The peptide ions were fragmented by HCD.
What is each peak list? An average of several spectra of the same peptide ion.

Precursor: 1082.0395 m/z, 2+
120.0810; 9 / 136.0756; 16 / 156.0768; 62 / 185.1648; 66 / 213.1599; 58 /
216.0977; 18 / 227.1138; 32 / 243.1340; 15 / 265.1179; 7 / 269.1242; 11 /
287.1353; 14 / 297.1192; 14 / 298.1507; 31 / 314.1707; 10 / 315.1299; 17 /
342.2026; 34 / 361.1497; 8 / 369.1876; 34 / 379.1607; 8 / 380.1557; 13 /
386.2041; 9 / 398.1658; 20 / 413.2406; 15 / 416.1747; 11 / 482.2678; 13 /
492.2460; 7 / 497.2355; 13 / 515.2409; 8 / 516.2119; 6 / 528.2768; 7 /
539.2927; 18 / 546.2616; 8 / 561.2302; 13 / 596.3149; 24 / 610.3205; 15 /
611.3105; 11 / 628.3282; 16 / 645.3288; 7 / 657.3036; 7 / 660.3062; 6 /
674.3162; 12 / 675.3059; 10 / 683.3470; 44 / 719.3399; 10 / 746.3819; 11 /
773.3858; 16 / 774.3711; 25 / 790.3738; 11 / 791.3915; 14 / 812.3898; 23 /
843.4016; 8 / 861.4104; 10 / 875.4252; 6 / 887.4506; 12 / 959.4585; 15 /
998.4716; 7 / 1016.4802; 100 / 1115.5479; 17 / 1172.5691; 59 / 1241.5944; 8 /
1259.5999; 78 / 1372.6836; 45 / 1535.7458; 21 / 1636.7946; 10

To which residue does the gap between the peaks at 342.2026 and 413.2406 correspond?
The residue mass of alanine (A) is 71.0371, which matches the gap of 71.0380.

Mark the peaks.
y1 156.0768 | y2 227.1138 | y3 298.1507 | y4 369.1876 | y5 482.2678 | y6 539.2927 | y7 596.3149 | y8 683.3470 | y9 812.3898 | y10 959.4585 | y11 1016.4802 | y12 1115.5479 | y13 1172.5691 | y14 1259.5999 | y15 1372.6836 | y16 1535.7458 | y17 1636.7946 | b2 213.1599 | b3 342.2026 | b4 413.2406 | b6 628.3282 | b7 791.3915 | y11-H2O 998.4716 | y14-H2O 1241.5944 | b6-H2O 610.3205 | b7-H2O 773.3858 | b7-NH3 774.3711 | b8-NH3 887.4506 | a2 185.1648 | int. NT 216.0977 | int. IE 243.1340 | int. TY 265.1179 | int. ANT-H2O 269.1242 | int. ANT 287.1353 | int. EAN-H2O 297.1192 | int. IEA 314.1707 | int. EAN 315.1299 | int. NTY-H2O 361.1497 | int. NTY 379.1607 | int. EANT 416.1747 | int. NTYL 492.2460 | imm. F 120.0810 | imm. Y 136.0756

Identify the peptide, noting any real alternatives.
VIEANTYLSGVGFESGGLAAAH (99%)

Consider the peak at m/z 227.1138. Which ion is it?
Peak at m/z 227.1138, assigned y2: the last 2 residues (AH), charge 1+.

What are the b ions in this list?
b2, b3, b4, b6 and b7.

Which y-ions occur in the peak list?
y1, y2, y3, y4, y5, y6, y7, y8, y9, y10, y11, y12, y13, y14, y15, y16 and y17.